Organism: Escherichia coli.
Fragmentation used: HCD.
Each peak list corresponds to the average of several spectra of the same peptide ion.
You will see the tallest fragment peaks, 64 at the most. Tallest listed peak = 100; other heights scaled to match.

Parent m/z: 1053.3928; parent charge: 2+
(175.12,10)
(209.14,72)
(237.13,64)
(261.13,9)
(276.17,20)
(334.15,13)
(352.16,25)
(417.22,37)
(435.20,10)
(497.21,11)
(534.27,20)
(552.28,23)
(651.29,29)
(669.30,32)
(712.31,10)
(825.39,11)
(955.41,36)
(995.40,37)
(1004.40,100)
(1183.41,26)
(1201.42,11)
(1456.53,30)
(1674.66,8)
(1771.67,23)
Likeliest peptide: HVDTVC(cam)ISS(ph)Y(ph)DHDNQR (40%); or HVDTVC(cam)IS(ph)S(ph)YDHDNQR (35%); or HVDTVC(cam)IS(ph)SY(ph)DHDNQR (25%)
From protein: Xanthine-guanine phosphoribosyltransferase (gpt, P0A9M5)
Location: 54-69
Taxon: Escherichia coli
Ion assignments (top candidate): 1004.40 p-H3PO4++; 209.14 a2; 237.13 b2; 417.22 y3; 669.30 y5; 1456.53 y11-H3PO4; 651.29 y5-H2O; 1183.41 y9-H3PO4; 352.16 b3; 552.28 b5; 1771.67 y14-H3PO4; 534.27 b5-H2O; 334.15 b3-H2O; 825.39 b7; 435.20 b4-H2O; 175.12 y1; 712.31 b6